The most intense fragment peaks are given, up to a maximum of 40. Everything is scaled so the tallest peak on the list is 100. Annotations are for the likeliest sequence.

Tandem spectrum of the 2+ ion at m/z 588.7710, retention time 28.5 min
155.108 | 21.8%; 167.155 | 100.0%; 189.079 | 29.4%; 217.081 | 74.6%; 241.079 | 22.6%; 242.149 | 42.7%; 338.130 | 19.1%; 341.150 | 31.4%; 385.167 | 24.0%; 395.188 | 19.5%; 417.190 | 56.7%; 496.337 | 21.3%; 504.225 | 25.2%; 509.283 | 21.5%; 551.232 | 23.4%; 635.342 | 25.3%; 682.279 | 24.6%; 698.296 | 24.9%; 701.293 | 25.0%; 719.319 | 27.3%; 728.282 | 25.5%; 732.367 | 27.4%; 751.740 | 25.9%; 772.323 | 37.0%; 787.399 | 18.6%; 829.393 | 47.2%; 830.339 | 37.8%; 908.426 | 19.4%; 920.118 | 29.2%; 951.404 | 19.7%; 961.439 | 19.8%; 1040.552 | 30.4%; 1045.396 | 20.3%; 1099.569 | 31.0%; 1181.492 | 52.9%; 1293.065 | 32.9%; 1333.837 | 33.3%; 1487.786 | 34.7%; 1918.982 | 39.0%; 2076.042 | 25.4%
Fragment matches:
ion	m/z
y3	417.190
y4	504.225
y6	719.319
b2	217.081
y6-H2O	701.293
y7-NH3	830.339
Interpretation: SELQQSSHNF (confidence 90%)
Formula: C49H73N15O19
Theoretical neutral mass: 1175.5207 Da
Error: +5.7 ppm
Bond coverage: 4 of 9
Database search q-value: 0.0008
Protein match: Neurite extension and migration factor (NEXMIF, Q5QGS0)
Residues: 869-878
Organism: Homo sapiens
Precursor neutral mass: 1175.527 Da
Order taken from the database: S1-E2, L3-Q4, Q5-S6, H8-F10

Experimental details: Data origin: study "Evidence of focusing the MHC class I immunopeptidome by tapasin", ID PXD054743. Sample: Homo sapiens. Experimental condition: strain: LCL 721.220; material: B-lymphoblast cell line; genotype: HLA-B*44:02 with tapasin; extract: MHC class I immunoaffinity purified peptides, acid eluted; fraction: 8. The peptides under study were measured in the absence of a protease digestion step. Measured on TripleTOF 5600.